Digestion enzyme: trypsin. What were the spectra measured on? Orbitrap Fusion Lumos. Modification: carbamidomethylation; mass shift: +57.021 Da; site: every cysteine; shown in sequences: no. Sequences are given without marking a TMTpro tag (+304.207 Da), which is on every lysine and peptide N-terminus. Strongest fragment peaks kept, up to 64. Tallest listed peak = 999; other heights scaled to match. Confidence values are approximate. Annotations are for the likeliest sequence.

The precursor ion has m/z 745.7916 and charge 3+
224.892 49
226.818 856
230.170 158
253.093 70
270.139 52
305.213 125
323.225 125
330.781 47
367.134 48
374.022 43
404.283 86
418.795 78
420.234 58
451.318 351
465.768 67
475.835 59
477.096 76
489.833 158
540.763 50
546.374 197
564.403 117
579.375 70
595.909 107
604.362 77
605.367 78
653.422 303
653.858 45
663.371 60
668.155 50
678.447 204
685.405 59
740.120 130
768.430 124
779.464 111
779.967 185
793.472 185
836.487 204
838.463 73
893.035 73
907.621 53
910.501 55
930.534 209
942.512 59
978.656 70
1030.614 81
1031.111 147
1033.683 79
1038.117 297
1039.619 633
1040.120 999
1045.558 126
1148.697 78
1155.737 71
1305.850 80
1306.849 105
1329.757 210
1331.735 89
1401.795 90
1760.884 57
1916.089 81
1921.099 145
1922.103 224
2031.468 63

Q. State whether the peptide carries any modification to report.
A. No, nothing to report.

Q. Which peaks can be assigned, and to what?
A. intact tag at 305.213, internal-HDN at 367.134, b1 at 404.283, b2++ at 418.795, y1 at 451.318, y5++ at 465.768, b4++ at 489.833, b5++ at 546.374, y2 at 564.403, b6++ at 595.909, b7++ at 653.422, y3 at 678.447, prec-NH3+++ at 740.120, b9++ at 779.464, b9++ iso1 at 779.967, y4 at 793.472, b10++ at 836.487, b11++ at 893.035, b3 at 907.621, y5 at 930.534, b4 at 978.656, y6 at 1045.558, b7 at 1305.850, b7 iso1 at 1306.849

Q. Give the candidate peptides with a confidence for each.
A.
1. VKAALVDHDNIK 0.99

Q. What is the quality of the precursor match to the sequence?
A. By calculation the m/z is 745.7929, which means an error of -1.7 ppm.

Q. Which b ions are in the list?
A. b1, b2, b3, b4, b5, b6, b7, b9, b10 and b11.

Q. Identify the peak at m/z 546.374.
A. m/z 546.374 is due to b5++, that is, the first 5 residues (VKAAL), charge 2+.

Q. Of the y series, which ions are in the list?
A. y1, y2, y3, y4, y5 and y6.